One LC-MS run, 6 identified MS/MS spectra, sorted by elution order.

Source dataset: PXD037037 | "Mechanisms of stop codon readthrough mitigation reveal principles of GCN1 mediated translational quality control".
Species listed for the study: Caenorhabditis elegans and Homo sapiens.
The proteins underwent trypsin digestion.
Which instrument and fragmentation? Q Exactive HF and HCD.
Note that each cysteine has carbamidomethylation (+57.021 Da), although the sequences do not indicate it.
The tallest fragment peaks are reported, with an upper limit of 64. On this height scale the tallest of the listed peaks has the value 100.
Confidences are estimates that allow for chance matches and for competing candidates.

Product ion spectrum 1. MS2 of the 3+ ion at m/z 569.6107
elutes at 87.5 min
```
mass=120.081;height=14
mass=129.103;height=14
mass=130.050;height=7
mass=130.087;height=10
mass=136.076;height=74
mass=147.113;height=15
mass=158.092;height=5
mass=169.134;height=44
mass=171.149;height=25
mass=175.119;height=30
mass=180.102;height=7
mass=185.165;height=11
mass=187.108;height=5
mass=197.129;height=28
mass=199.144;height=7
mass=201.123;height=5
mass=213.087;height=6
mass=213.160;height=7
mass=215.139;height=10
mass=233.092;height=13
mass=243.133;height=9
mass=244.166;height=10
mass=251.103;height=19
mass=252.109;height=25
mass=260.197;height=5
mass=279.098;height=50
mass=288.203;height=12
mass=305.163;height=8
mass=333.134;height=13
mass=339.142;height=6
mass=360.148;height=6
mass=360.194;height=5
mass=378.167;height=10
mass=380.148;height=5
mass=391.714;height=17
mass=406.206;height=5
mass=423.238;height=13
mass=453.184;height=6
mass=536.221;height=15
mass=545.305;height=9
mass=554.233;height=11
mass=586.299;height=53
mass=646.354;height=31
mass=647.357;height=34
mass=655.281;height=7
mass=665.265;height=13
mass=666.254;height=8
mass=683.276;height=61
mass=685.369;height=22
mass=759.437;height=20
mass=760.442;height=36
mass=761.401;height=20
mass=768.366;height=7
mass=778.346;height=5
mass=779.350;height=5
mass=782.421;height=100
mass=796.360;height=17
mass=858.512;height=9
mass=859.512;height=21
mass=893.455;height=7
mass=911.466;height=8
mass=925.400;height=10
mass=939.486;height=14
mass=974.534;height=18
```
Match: HNSGGTELEPVYTFR
Estimated confidence: very high, 99%
Formula: C75H111N21O25; Calculated monoisotopic mass: 1705.8060 Da
Matched peaks:
```
mass=120.081;height=14 Imm-F
mass=129.103;height=14 ?
mass=130.050;height=7 ?
mass=130.087;height=10 ?
mass=136.076;height=74 Imm-Y
mass=147.113;height=15 ?
mass=158.092;height=5 y1-NH3+
mass=169.134;height=44 int(PV-CO)
mass=171.149;height=25 ?
mass=175.119;height=30 y1+
mass=180.102;height=7 ?
mass=185.165;height=11 ?
mass=187.108;height=5 ?
mass=197.129;height=28 int(PV)
mass=199.144;height=7 ?
mass=201.123;height=5 ?
mass=213.087;height=6 ?
mass=213.160;height=7 ?
mass=215.139;height=10 int(EL-CO)
mass=233.092;height=13 ?
mass=243.133;height=9 int(EL)
mass=244.166;height=10 ?
mass=251.103;height=19 ?
mass=252.109;height=25 b2+
mass=260.197;height=5 ?
mass=279.098;height=50 ?
mass=288.203;height=12 ?
mass=305.163;height=8 y2-NH3+
mass=333.134;height=13 b7-H2O++
mass=339.142;height=6 b3+
mass=360.148;height=6 ?
mass=360.194;height=5 int(PVY)
mass=378.167;height=10 ?
mass=380.148;height=5 ?
mass=391.714;height=17 y6++
mass=406.206;height=5 y3-NH3+
mass=423.238;height=13 y3+
mass=453.184;height=6 b5+
mass=536.221;height=15 b6-H2O+
mass=545.305;height=9 ?
mass=554.233;height=11 b6+
mass=586.299;height=53 y4+
mass=646.354;height=31 ?
mass=647.357;height=34 ?
mass=655.281;height=7 a7+
mass=665.265;height=13 b7-H2O+
mass=666.254;height=8 b7-NH3+
mass=683.276;height=61 b7+
mass=685.369;height=22 y5+
mass=759.437;height=20 ?
mass=760.442;height=36 ?
mass=761.401;height=20 ?
mass=768.366;height=7 a8+
mass=778.346;height=5 b8-H2O+
mass=779.350;height=5 ?
mass=782.421;height=100 y6+
mass=796.360;height=17 b8+
mass=858.512;height=9 ?
mass=859.512;height=21 ?
mass=893.455;height=7 y7-H2O+
mass=911.466;height=8 y7+
mass=925.400;height=10 b9+
mass=939.486;height=14 ?
mass=974.534;height=18 ?
```

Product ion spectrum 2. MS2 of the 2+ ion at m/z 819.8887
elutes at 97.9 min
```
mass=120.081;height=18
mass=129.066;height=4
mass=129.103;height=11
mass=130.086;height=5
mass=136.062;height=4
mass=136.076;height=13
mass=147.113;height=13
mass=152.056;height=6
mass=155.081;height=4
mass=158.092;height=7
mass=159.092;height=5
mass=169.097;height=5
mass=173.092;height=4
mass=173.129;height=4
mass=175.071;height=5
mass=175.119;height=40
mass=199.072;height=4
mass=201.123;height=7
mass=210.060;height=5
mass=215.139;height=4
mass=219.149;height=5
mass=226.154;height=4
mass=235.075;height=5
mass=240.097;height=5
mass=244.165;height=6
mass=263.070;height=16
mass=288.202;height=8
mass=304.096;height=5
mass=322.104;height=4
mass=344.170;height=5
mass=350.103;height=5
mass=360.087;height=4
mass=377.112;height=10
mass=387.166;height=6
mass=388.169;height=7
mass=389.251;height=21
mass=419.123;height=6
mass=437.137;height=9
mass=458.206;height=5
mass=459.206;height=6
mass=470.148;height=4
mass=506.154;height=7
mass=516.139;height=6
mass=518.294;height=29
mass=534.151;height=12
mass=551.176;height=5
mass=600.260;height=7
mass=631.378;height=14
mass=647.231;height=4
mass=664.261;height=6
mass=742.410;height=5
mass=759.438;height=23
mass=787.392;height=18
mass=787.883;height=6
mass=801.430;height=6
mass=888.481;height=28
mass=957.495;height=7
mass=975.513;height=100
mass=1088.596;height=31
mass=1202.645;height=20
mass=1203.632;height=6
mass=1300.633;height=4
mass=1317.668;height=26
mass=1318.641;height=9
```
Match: SSM(ox)DNLSEQIETLR
Estimated confidence: very high, 99%
Formula: C65H111N19O28S; Calculated monoisotopic mass: 1637.7567 Da
Matched peaks:
```
mass=120.081;height=18 ?
mass=129.066;height=4 ?
mass=129.103;height=11 ?
mass=130.086;height=5 ?
mass=136.062;height=4 ?
mass=136.076;height=13 ?
mass=147.113;height=13 ?
mass=152.056;height=6 ?
mass=155.081;height=4 ?
mass=158.092;height=7 y1-NH3+
mass=159.092;height=5 ?
mass=169.097;height=5 ?
mass=173.092;height=4 ?
mass=173.129;height=4 int(LS-CO)
mass=175.071;height=5 b2+
mass=175.119;height=40 y1+
mass=199.072;height=4 ?
mass=201.123;height=7 int(LS)
mass=210.060;height=5 ?
mass=215.139;height=4 int(TL)
mass=219.149;height=5 ?
mass=226.154;height=4 ?
mass=235.075;height=5 int(SM(ox))
mass=240.097;height=5 ?
mass=244.165;height=6 ?
mass=263.070;height=16 int(M(ox)D)
mass=288.202;height=8 y2+
mass=304.096;height=5 b3-H2O+
mass=322.104;height=4 b3+
mass=344.170;height=5 ?
mass=350.103;height=5 int(SM(ox)D)
mass=360.087;height=4 ?
mass=377.112;height=10 int(M(ox)DN)
mass=387.166;height=6 ?
mass=388.169;height=7 ?
mass=389.251;height=21 y3+
mass=419.123;height=6 b4-H2O+
mass=437.137;height=9 b4+
mass=458.206;height=5 ?
mass=459.206;height=6 ?
mass=470.148;height=4 ?
mass=506.154;height=7 ?
mass=516.139;height=6 ?
mass=518.294;height=29 y4+
mass=534.151;height=12 b5-NH3+
mass=551.176;height=5 b5+
mass=600.260;height=7 b6-CH4SO+
mass=631.378;height=14 y5+
mass=647.231;height=4 b6-NH3+
mass=664.261;height=6 b6+
mass=742.410;height=5 y6-NH3+
mass=759.438;height=23 y6+
mass=787.392;height=18 ?
mass=787.883;height=6 precursor-CH4SO++
mass=801.430;height=6 ?
mass=888.481;height=28 y7+
mass=957.495;height=7 y8-H2O+
mass=975.513;height=100 y8+
mass=1088.596;height=31 y9+
mass=1202.645;height=20 y10+
mass=1203.632;height=6 ?
mass=1300.633;height=4 y11-NH3+
mass=1317.668;height=26 y11+
mass=1318.641;height=9 ?
```

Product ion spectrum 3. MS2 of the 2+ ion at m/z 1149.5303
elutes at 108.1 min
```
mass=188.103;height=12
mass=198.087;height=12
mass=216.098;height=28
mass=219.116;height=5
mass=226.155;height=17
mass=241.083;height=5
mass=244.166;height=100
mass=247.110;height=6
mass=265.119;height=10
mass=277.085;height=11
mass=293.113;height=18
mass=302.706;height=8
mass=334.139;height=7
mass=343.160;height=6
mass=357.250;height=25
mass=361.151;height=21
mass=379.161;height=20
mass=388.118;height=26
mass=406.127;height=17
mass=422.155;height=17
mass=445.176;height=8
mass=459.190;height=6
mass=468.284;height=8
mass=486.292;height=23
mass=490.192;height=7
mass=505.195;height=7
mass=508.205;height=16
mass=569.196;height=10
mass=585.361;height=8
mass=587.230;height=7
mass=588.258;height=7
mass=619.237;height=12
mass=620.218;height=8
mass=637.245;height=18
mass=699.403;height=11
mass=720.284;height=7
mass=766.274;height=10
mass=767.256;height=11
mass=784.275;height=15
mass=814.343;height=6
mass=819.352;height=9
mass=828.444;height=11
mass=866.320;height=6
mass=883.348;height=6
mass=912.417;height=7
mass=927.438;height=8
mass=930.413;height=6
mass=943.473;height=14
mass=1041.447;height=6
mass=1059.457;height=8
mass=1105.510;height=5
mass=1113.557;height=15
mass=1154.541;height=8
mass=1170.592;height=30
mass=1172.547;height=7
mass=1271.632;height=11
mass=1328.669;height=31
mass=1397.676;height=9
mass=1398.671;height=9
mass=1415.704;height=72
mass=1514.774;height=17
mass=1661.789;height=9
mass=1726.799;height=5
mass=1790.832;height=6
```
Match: NTYEEM(ox)VSGTGGLDENVELPK
Estimated confidence: very high, 99%
Formula: C96H152N24O39S; Calculated monoisotopic mass: 2297.0369 Da
Matched peaks:
```
mass=188.103;height=12 a2+
mass=198.087;height=12 b2-H2O+
mass=216.098;height=28 b2+
mass=219.116;height=5 int(M(ox)V-CO)
mass=226.155;height=17 y2-H2O+
mass=241.083;height=5 ?
mass=244.166;height=100 y2+
mass=247.110;height=6 int(M(ox)V)
mass=265.119;height=10 int(TY)
mass=277.085;height=11 int(EM(ox))
mass=293.113;height=18 int(YE)
mass=302.706;height=8 ?
mass=334.139;height=7 ?
mass=343.160;height=6 int(ENV)
mass=357.250;height=25 y3+
mass=361.151;height=21 b3-H2O+
mass=379.161;height=20 b3+
mass=388.118;height=26 int(EEM(ox)-H2O)
mass=406.127;height=17 int(EEM(ox))
mass=422.155;height=17 int(YEE)
mass=445.176;height=8 ?
mass=459.190;height=6 ?
mass=468.284;height=8 y4-H2O+
mass=486.292;height=23 y4+
mass=490.192;height=7 b4-H2O+
mass=505.195;height=7 int(EEM(ox)V)
mass=508.205;height=16 b4+
mass=569.196;height=10 ?
mass=585.361;height=8 y5+
mass=587.230;height=7 ?
mass=588.258;height=7 ?
mass=619.237;height=12 b5-H2O+
mass=620.218;height=8 b5-NH3+
mass=637.245;height=18 b5+
mass=699.403;height=11 y6+
mass=720.284;height=7 b6-CH4SO+
mass=766.274;height=10 b6-H2O+
mass=767.256;height=11 b6-NH3+
mass=784.275;height=15 b6+
mass=814.343;height=6 ?
mass=819.352;height=9 b7-CH4SO+
mass=828.444;height=11 y7+
mass=866.320;height=6 b7-NH3+
mass=883.348;height=6 b7+
mass=912.417;height=7 ?
mass=927.438;height=8 ?
mass=930.413;height=6 ?
mass=943.473;height=14 y8+
mass=1041.447;height=6 ?
mass=1059.457;height=8 ?
mass=1105.510;height=5 ?
mass=1113.557;height=15 ?
mass=1154.541;height=8 ?
mass=1170.592;height=30 y11+
mass=1172.547;height=7 ?
mass=1271.632;height=11 y12+
mass=1328.669;height=31 y13+
mass=1397.676;height=9 y14-H2O+
mass=1398.671;height=9 y14-NH3+
mass=1415.704;height=72 y14+
mass=1514.774;height=17 y15+
mass=1661.789;height=9 y16+
mass=1726.799;height=5 ?
mass=1790.832;height=6 y17+
```

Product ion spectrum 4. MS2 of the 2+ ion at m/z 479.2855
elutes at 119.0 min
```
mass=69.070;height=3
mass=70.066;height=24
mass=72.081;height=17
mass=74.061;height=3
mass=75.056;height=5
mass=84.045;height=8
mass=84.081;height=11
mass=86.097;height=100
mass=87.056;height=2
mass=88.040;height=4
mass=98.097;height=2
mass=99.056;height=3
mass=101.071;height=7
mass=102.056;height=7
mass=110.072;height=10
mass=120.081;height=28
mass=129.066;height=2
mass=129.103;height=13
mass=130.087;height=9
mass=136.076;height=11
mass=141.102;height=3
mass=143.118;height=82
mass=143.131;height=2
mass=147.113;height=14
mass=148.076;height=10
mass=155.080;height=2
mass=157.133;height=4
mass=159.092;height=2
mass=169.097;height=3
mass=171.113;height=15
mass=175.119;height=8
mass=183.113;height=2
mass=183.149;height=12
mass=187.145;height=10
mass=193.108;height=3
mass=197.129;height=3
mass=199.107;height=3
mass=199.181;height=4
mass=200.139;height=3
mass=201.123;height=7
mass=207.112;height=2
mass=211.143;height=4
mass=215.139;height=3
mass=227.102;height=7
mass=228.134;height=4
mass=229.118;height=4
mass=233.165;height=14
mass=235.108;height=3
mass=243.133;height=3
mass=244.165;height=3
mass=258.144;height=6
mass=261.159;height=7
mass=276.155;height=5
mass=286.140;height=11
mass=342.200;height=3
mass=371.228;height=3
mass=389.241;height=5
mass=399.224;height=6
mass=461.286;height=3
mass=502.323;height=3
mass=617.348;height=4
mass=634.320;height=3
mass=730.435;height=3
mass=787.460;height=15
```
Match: GIGIDLLEK
Estimated confidence: very high, 99%
Formula: C43H76N10O14; Calculated monoisotopic mass: 956.5542 Da
Matched peaks:
```
mass=69.070;height=3 ?
mass=70.066;height=24 ?
mass=72.081;height=17 ?
mass=74.061;height=3 ?
mass=75.056;height=5 ?
mass=84.045;height=8 Imm-E-H2O
mass=84.081;height=11 Imm-K-NH3
mass=86.097;height=100 Imm-L/I
mass=87.056;height=2 ?
mass=88.040;height=4 Imm-D
mass=98.097;height=2 ?
mass=99.056;height=3 ?
mass=101.071;height=7 ?
mass=102.056;height=7 Imm-E
mass=110.072;height=10 ?
mass=120.081;height=28 ?
mass=129.066;height=2 ?
mass=129.103;height=13 y1-H2O+
mass=130.087;height=9 y1-NH3+
mass=136.076;height=11 ?
mass=141.102;height=3 ?
mass=143.118;height=82 a2+
mass=143.131;height=2 ?
mass=147.113;height=14 y1+
mass=148.076;height=10 ?
mass=155.080;height=2 ?
mass=157.133;height=4 ?
mass=159.092;height=2 ?
mass=169.097;height=3 ?
mass=171.113;height=15 b2+
mass=175.119;height=8 ?
mass=183.113;height=2 ?
mass=183.149;height=12 ?
mass=187.145;height=10 ?
mass=193.108;height=3 ?
mass=197.129;height=3 ?
mass=199.107;height=3 ?
mass=199.181;height=4 ?
mass=200.139;height=3 a3+
mass=201.123;height=7 int(ID-CO)
mass=207.112;height=2 ?
mass=211.143;height=4 ?
mass=215.139;height=3 int(LE-CO)
mass=227.102;height=7 ?
mass=228.134;height=4 b3+
mass=229.118;height=4 int(ID)
mass=233.165;height=14 ?
mass=235.108;height=3 ?
mass=243.133;height=3 int(LE)
mass=244.165;height=3 ?
mass=258.144;height=6 y2-H2O+
mass=261.159;height=7 ?
mass=276.155;height=5 y2+
mass=286.140;height=11 int(GID)
mass=342.200;height=3 int(IDL)
mass=371.228;height=3 y3-H2O+
mass=389.241;height=5 y3+
mass=399.224;height=6 int(IGID)
mass=461.286;height=3 ?
mass=502.323;height=3 y4+
mass=617.348;height=4 y5+
mass=634.320;height=3 ?
mass=730.435;height=3 y6+
mass=787.460;height=15 y7+
```

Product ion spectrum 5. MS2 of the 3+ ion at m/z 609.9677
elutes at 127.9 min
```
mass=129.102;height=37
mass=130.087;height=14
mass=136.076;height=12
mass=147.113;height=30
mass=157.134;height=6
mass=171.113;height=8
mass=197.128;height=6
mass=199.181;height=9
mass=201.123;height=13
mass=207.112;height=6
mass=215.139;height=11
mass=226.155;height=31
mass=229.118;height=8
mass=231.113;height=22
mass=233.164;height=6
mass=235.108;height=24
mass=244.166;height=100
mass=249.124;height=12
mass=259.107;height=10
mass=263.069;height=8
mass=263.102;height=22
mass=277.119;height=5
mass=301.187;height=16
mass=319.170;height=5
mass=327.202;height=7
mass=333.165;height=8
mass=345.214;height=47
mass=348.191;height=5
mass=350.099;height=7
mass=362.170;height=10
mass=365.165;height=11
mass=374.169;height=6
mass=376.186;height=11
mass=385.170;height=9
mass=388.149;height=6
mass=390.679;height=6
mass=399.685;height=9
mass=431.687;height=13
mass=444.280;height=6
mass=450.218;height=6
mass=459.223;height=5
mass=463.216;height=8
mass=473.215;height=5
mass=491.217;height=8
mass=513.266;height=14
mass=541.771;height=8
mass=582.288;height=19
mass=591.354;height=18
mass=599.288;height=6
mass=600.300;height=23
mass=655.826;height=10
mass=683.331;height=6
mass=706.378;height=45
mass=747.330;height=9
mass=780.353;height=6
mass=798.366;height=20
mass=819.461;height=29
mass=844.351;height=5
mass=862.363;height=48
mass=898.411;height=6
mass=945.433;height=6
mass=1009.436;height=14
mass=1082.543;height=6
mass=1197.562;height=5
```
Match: KPTADSM(ox)DFLDFVTPK
Estimated confidence: very high, 99%
Formula: C82H126N18O27S; Calculated monoisotopic mass: 1826.8761 Da
Matched peaks:
```
mass=129.102;height=37 y1-H2O+
mass=130.087;height=14 y1-NH3+
mass=136.076;height=12 ?
mass=147.113;height=30 y1+
mass=157.134;height=6 ?
mass=171.113;height=8 ?
mass=197.128;height=6 ?
mass=199.181;height=9 ?
mass=201.123;height=13 int(VT)
mass=207.112;height=6 ?
mass=215.139;height=11 ?
mass=226.155;height=31 b2+
mass=229.118;height=8 int(LD)
mass=231.113;height=22 ?
mass=233.164;height=6 ?
mass=235.108;height=24 int(DF-CO)
mass=244.166;height=100 y2+
mass=249.124;height=12 ?
mass=259.107;height=10 ?
mass=263.069;height=8 int(M(ox)D)
mass=263.102;height=22 int(DF)
mass=277.119;height=5 ?
mass=301.187;height=16 ?
mass=319.170;height=5 ?
mass=327.202;height=7 b3+
mass=333.165;height=8 ?
mass=345.214;height=47 y3+
mass=348.191;height=5 int(FVT)
mass=350.099;height=7 int(DSM(ox))
mass=362.170;height=10 int(DFV)
mass=365.165;height=11 b7-H2O++
mass=374.169;height=6 b7++
mass=376.186;height=11 int(DFL)
mass=385.170;height=9 int(PTAD)
mass=388.149;height=6 ?
mass=390.679;height=6 ?
mass=399.685;height=9 ?
mass=431.687;height=13 b8++
mass=444.280;height=6 y4+
mass=450.218;height=6 ?
mass=459.223;height=5 ?
mass=463.216;height=8 int(DFVT)
mass=473.215;height=5 ?
mass=491.217;height=8 int(DFLD)
mass=513.266;height=14 b5+
mass=541.771;height=8 ?
mass=582.288;height=19 b6-H2O+
mass=591.354;height=18 y5+
mass=599.288;height=6 ?
mass=600.300;height=23 b6+
mass=655.826;height=10 ?
mass=683.331;height=6 ?
mass=706.378;height=45 y6+
mass=747.330;height=9 b7+
mass=780.353;height=6 ?
mass=798.366;height=20 b8-CH4SO+
mass=819.461;height=29 y7+
mass=844.351;height=5 b8-H2O+
mass=862.363;height=48 b8+
mass=898.411;height=6 ?
mass=945.433;height=6 b9-CH4SO+
mass=1009.436;height=14 b9+
mass=1082.543;height=6 ?
mass=1197.562;height=5 ?
```

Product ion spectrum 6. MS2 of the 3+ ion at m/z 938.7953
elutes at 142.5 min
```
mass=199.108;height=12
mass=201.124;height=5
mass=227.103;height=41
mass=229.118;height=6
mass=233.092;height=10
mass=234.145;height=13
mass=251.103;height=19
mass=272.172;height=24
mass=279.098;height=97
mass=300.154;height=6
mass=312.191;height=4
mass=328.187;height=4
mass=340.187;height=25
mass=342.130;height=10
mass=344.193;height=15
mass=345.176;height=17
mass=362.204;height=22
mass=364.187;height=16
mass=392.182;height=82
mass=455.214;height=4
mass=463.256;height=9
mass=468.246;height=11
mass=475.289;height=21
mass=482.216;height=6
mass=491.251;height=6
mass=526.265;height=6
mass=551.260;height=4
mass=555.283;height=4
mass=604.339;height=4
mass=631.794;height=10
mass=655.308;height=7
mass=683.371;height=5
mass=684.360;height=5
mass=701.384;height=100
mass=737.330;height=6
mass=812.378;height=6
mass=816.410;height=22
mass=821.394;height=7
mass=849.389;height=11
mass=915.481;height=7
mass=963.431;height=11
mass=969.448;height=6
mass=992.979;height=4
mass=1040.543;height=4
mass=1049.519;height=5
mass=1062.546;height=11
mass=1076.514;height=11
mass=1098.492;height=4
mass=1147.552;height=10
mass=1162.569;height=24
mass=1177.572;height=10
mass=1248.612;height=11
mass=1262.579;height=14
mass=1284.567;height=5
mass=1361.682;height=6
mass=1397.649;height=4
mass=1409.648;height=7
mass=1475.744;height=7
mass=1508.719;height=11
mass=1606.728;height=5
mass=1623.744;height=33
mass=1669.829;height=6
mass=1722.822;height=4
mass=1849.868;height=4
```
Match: YDIVPEIWEGHNLADFVDPEIQSK
Estimated confidence: very high, 99%
Formula: C129H188N30O41; Calculated monoisotopic mass: 2813.3548 Da
Matched peaks:
```
mass=199.108;height=12 int(PE-CO)
mass=201.124;height=5 int(DI-CO)
mass=227.103;height=41 int(PE)
mass=229.118;height=6 int(DI)
mass=233.092;height=10 ?
mass=234.145;height=13 y2+
mass=251.103;height=19 a2+
mass=272.172;height=24 ?
mass=279.098;height=97 b2+
mass=300.154;height=6 int(LAD)
mass=312.191;height=4 ?
mass=328.187;height=4 int(DIV)
mass=340.187;height=25 int(PEI)
mass=342.130;height=10 int(DPE)
mass=344.193;height=15 y3-H2O+
mass=345.176;height=17 y3-NH3+
mass=362.204;height=22 y3+
mass=364.187;height=16 a3+
mass=392.182;height=82 b3+
mass=455.214;height=4 int(DPEI)
mass=463.256;height=9 a4+
mass=468.246;height=11 int(PEIQ)
mass=475.289;height=21 y4+
mass=482.216;height=6 ?
mass=491.251;height=6 b4+
mass=526.265;height=6 int(PEIW)
mass=551.260;height=4 ?
mass=555.283;height=4 ?
mass=604.339;height=4 ?
mass=631.794;height=10 ?
mass=655.308;height=7 int(PEIWE)
mass=683.371;height=5 y6-H2O+
mass=684.360;height=5 y6-NH3+
mass=701.384;height=100 y6+
mass=737.330;height=6 ?
mass=812.378;height=6 ?
mass=816.410;height=22 y7+
mass=821.394;height=7 ?
mass=849.389;height=11 ?
mass=915.481;height=7 y8+
mass=963.431;height=11 ?
mass=969.448;height=6 ?
mass=992.979;height=4 y17++
mass=1040.543;height=4 ?
mass=1049.519;height=5 y18++
mass=1062.546;height=11 y9+
mass=1076.514;height=11 ?
mass=1098.492;height=4 ?
mass=1147.552;height=10 ?
mass=1162.569;height=24 y20++
mass=1177.572;height=10 y10+
mass=1248.612;height=11 y11+
mass=1262.579;height=14 ?
mass=1284.567;height=5 ?
mass=1361.682;height=6 ?
mass=1397.649;height=4 ?
mass=1409.648;height=7 ?
mass=1475.744;height=7 y13+
mass=1508.719;height=11 ?
mass=1606.728;height=5 ?
mass=1623.744;height=33 ?
mass=1669.829;height=6 y15+
mass=1722.822;height=4 ?
mass=1849.868;height=4 ?
```